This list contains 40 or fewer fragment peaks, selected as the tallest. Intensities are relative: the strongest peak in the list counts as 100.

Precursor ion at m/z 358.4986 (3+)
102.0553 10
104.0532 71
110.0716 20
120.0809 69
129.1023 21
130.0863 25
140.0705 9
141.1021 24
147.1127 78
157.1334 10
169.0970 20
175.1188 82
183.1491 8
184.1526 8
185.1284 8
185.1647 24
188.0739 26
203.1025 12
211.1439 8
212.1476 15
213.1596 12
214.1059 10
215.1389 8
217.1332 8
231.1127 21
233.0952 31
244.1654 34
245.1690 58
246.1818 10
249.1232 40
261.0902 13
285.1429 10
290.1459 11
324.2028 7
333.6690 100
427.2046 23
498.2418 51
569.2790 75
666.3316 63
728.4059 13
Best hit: MEFPAAHDR, probability 99%
Modified residues: none | Elemental formula: C46H68N14O14S | Theoretical neutral mass: 1072.4760 Da | Error: -1.9 ppm | Backbone bonds with an ion: 7 of 8 | Protein match: Bactericidal permeability-increasing protein (BPI, P17213) | Location: 275-283 | Neutral mass: 1072.474 Da
Explained peaks: [(102.0553, "immonium E"), (104.0532, "immonium M"), (110.0716, "immonium H"), (120.0809, "immonium F"), (141.1021, "internal-PA-CO"), (169.0970, "internal-PA"), (175.1188, "y1"), (214.1059, "y3 2+"), (233.0952, "a2"), (261.0902, "b2"), (285.1429, "y5 2+"), (290.1459, "y2"), (333.6690, "y6 2+"), (427.2046, "y3"), (498.2418, "y4"), (569.2790, "y5"), (666.3316, "y6")]

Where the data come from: The specimen is from Homo sapiens. Sample details: material: saliva; clinical group: healthy; fraction: 8. Peptides were fragmented with HCD.